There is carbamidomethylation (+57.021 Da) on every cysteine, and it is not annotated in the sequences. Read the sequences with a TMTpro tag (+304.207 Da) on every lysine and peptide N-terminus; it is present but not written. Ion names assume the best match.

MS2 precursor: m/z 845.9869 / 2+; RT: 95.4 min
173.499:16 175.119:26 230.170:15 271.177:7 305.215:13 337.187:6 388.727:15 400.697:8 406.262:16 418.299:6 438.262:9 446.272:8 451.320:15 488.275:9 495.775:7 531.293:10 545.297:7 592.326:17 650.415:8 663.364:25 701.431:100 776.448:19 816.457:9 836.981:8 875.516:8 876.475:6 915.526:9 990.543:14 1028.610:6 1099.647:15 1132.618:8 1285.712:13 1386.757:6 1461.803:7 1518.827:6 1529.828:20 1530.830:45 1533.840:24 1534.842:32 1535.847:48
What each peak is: 175.12: y1, 446.27: y4, 701.43: y7, 816.46: y8, 915.53: y9, 1028.61: y10, 1099.65: y11, 1285.71: y13, 406.26: b1, 592.33: b3, 663.36: b4, 776.45: b5, 875.52: b6, 990.54: b7, 1132.62: b9, 271.18: y2-NH3, 836.98: prec-H2O²⁺, 305.22: cleaved tag
Top hit: TGEAIVDAALSALR, probability 99%
PTMs: only the fixed ones
Chemical formula: C67[13C]7H128N18[15N]2O24
Theoretical neutral mass: 1689.9586 Da
Intensity explained: 50%
Backbone bonds with an ion: 9 of 13
From protein: Protein disulfide-isomerase A6 (Pdia6, Q63081)
Residues: 119-132
Taxon: Rattus norvegicus
Measured neutral mass: 1689.959 Da

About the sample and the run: Sample: Rattus norvegicus. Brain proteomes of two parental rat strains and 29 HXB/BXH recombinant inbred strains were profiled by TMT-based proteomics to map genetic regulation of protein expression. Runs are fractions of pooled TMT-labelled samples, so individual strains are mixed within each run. Sample conditions: material: whole brain. For digestion, trypsin was used. Instrument: Orbitrap Fusion; fragmentation: HCD.